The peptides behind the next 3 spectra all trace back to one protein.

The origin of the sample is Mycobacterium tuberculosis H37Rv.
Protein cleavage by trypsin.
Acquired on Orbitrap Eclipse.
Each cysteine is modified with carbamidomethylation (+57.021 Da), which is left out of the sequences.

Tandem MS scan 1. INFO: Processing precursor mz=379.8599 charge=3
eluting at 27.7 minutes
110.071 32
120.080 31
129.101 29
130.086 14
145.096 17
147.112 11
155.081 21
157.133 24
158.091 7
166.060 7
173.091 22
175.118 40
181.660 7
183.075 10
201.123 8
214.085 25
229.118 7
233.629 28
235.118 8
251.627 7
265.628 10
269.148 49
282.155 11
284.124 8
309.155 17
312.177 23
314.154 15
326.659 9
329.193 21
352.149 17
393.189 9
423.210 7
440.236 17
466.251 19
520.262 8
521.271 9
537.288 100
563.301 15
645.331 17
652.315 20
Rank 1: EATAIDPQHR (prob. 0.99)
Explained peaks: immonium H = 110.071 | y1-NH3 = 158.091 | a2 = 173.091 | y1 = 175.118 | b2-H2O = 183.075 | ID-CO internal = 201.123 | ID internal = 229.118 | y4(2+) = 269.148 | b3-H2O = 284.124 | y2 = 312.177 | y5(2+) = 326.659 | y3-NH3 = 423.210 | y3 = 440.236 | y4-NH3 = 520.262 | y4 = 537.288 | y5 = 652.315

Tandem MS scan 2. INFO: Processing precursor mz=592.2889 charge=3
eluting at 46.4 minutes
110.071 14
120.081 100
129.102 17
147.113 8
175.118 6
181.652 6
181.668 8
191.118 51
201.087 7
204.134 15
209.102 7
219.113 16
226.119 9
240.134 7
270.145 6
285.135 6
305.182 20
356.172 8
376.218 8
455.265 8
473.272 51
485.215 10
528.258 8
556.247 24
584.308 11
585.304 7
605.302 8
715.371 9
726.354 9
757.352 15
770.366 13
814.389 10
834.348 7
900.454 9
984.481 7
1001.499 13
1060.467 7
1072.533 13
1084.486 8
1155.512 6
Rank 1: FAEAFHATGQNQPATGK (prob. 0.99)
Explained peaks: immonium H = 110.071 | immonium F = 120.081 | y1-H2O = 129.102 | y1 = 147.113 | a2 = 191.118 | AE internal = 201.087 | y2 = 204.134 | HA internal = 209.102 | b2 = 219.113 | QP internal = 226.119 | PAT internal = 270.145 | FH internal = 285.135 | y3 = 305.182 | AFH internal = 356.172 | y4 = 376.218 | y5-H2O = 455.265 | y5 = 473.272 | EAFH internal = 485.215 | y11-NH3(2+) = 528.258 | y6-NH3 = 584.308 | y12(2+) = 605.302 | y7 = 715.371 | y15-NH3(2+) = 770.366 | y16(2+) = 814.389 | y9 = 900.454 | y10-NH3 = 984.481 | y10 = 1001.499 | y11 = 1072.533

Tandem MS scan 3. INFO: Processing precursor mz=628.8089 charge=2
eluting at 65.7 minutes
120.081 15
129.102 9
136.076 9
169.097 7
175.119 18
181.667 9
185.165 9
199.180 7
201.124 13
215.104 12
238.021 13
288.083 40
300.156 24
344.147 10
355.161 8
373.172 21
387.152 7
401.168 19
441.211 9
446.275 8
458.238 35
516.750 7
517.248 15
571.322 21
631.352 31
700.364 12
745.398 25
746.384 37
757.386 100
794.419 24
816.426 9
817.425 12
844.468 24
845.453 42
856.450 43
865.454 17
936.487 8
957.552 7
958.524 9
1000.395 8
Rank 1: GDDLVGEIPADR (prob. 0.99)
Explained peaks: y1 = 175.119 | b3 = 288.083 | GEI internal = 300.156 | DDL internal = 344.147 | a4 = 373.172 | b4 = 401.168 | y4-NH3 = 441.211 | y4 = 458.238 | y5 = 571.322 | y6 = 700.364 | y7 = 757.386 | y8 = 856.450

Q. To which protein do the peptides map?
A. Mycolipanoate synthase (msl3, A0A089QRB9).